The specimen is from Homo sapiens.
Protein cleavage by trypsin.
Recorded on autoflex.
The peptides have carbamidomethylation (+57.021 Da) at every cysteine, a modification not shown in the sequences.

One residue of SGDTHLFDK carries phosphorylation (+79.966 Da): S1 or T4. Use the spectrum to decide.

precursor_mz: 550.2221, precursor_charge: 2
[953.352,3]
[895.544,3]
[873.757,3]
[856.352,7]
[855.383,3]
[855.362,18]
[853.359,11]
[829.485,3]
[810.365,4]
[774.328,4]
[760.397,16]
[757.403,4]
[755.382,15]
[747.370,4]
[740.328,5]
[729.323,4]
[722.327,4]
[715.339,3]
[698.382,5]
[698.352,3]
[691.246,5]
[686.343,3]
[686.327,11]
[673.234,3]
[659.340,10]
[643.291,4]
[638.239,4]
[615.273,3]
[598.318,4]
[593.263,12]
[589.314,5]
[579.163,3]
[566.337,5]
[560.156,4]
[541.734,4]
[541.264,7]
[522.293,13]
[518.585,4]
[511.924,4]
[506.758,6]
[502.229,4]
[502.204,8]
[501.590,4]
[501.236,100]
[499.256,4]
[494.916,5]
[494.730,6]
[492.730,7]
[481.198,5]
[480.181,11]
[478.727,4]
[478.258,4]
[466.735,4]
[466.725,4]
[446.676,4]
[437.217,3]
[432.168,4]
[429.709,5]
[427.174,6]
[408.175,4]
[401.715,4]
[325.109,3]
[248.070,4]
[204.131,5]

On the basis of y8 2+ at 466.725 and y6 at 760.397, the site that fits is S1, not T4. Localized to S1: S[+79.9663]GDTHLFDK.

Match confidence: 0.99
Fragment annotation: 429.71 -> y7-NH3 2+, 466.73 -> y8 2+, 480.18 -> b5-H3PO4, 501.24 -> p-H3PO4 2+, 522.29 -> y4, 560.16 -> b5-H2O, 593.26 -> b6-H3PO4, 659.34 -> y5, 673.23 -> b6-H2O, 691.25 -> b6, 740.33 -> b7-H3PO4, 760.40 -> y6, 855.36 -> b8-H3PO4, 953.35 -> b8